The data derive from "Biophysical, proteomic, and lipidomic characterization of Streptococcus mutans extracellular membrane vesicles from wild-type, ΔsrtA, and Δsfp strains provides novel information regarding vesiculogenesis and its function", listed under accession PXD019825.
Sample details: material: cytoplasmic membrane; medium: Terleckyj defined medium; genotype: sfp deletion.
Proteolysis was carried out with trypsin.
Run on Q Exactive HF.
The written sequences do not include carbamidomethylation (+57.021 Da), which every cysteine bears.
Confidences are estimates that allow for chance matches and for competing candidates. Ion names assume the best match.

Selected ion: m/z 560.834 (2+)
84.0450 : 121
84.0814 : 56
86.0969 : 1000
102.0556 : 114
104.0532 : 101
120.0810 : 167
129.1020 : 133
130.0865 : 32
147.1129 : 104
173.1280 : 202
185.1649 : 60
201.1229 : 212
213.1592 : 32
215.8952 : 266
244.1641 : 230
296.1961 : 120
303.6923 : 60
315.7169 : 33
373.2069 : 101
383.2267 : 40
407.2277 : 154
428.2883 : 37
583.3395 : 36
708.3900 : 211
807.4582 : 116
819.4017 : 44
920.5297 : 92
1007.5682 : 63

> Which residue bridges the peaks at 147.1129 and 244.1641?
That is a gap of 97.0512, so it matches proline (P) (residue mass 97.0528).

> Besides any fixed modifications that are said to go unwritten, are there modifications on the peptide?
No.

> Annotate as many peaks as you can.
84.0814 is K-17 immonium, 86.0969 is L/I immonium, 129.1020 is y1-18, 130.0865 is y1-17, 147.1129 is y1, 173.1280 is a2, 185.1649 is int LV-28, 201.1229 is b2, 213.1592 is int LV, 244.1641 is y2, 296.1961 is b3-18, 407.2277 is y3, 583.3395 is b6-18, 708.3900 is y6, 807.4582 is y7, 1007.5682 is y9

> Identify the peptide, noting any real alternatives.
ISLVTSIYPK
Confidence: 0.99

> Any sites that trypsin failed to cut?
Zero missed sites.